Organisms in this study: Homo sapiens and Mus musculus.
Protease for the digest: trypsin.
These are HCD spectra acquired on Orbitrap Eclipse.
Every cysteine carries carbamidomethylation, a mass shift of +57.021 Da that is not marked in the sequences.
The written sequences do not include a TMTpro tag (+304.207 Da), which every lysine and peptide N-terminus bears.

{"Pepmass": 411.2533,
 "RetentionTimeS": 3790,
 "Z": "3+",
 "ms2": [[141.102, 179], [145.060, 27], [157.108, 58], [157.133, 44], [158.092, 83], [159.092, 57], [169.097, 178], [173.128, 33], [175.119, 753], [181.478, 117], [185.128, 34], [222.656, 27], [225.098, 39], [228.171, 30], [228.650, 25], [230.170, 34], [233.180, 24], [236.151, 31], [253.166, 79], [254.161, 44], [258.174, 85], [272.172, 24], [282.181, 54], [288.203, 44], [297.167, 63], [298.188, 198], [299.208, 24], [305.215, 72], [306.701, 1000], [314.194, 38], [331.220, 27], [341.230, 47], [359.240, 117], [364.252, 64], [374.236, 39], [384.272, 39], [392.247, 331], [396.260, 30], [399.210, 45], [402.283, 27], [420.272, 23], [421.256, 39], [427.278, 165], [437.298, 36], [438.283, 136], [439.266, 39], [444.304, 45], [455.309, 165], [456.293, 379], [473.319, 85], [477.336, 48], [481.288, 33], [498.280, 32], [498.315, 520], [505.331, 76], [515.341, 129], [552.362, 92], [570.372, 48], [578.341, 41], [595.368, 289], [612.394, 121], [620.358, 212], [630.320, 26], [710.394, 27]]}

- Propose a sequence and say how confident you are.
  1. SVEPARLR [0.98]

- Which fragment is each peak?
  175.119 -> y1, 288.203 -> y2, 444.304 -> y3, 222.656 -> y3^2, 515.341 -> y4, 258.174 -> y4^2, 612.394 -> y5, 306.701 -> y5^2, 392.247 -> b1, 620.358 -> b3, 157.108 -> y1-H2O, 158.092 -> y1-NH3, 427.278 -> y3-NH3, 498.315 -> y4-NH3, 595.368 -> y5-NH3, 298.188 -> y5-NH3^2, 364.252 -> a1, 141.102 -> PA-CO internal, 169.097 -> PA internal, 341.230 -> ARL internal, 438.283 -> PARL internal, 305.215 -> whole tag

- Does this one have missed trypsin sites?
  1, C-terminal to R6.

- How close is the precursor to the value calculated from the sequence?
  Calc. m/z 411.2529, error +0.9 ppm.